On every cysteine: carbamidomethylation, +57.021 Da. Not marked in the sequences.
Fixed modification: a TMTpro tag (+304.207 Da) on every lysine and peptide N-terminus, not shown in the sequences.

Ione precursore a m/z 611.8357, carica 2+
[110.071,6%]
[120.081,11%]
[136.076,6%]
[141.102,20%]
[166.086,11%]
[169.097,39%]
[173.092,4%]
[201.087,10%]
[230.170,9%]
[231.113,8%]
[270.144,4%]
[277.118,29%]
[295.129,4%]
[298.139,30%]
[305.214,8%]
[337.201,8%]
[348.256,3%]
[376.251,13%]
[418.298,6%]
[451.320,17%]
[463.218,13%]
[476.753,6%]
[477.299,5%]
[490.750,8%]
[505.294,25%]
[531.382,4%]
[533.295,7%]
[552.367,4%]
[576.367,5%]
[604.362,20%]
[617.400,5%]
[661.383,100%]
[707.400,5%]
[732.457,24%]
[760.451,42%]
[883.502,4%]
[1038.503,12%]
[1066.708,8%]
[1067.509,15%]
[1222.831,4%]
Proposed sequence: AEVGVPAEF 99%
Modifications: only the fixed ones | Molecular formula: C50[13C]7H88N10[15N]2O17 | Backbone bonds with an ion: 7 of 8 | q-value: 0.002 | Source protein: Filamin-A (Flna, Q8BTM8) | Residues: 2251-2259 | Cleavage: one end was not made by the enzyme | Stretches of unproven order: P6-A7
Ions assigned:
- immonium F, 120.081
- PA-CO internal, 141.102
- y1, 166.086
- PA internal, 169.097
- AE-CO internal, 173.092
- AE internal, 201.087
- y2-H2O, 277.118
- y2, 295.129
- PAE internal, 298.139
- intact tag, 305.214
- a1, 348.256
- b1, 376.251
- y4, 463.218
- a2, 477.299
- b2, 505.294
- a3, 576.367
- b3, 604.362
- b4, 661.383
- a5, 732.457
- b5, 760.451

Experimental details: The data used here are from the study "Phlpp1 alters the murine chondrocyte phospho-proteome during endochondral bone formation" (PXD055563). This one is from Mus musculus. Sample details: material: chondrocytes; extract: total protein (unenriched); fraction: 04. Proteolysis: trypsin. Instrument used: Orbitrap Fusion Lumos.